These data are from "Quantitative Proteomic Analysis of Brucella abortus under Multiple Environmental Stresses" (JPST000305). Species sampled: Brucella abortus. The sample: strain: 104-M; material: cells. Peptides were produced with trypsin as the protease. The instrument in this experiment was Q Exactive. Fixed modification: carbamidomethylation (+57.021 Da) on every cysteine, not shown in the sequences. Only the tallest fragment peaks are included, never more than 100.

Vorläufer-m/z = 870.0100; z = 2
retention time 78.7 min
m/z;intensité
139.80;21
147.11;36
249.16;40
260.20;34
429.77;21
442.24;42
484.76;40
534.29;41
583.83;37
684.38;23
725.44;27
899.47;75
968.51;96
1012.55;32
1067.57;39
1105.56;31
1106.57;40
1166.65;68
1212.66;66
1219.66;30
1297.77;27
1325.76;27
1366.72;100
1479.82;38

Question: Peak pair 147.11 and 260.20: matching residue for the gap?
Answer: The residue matching the gap of 113.09 is leucine or isoleucine (L/I), residue mass 113.08.

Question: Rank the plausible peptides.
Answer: RGIDLAVNEVVAELLK (almost certain)

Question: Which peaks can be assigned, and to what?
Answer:
147.11 y1
260.20 y2
1297.77 y12
442.24 b4
725.44 b7
968.51 b9
484.76 b9^2
1067.57 b10
534.29 b10^2
1166.65 b11
583.83 b11^2
1366.72 b13
1479.82 b14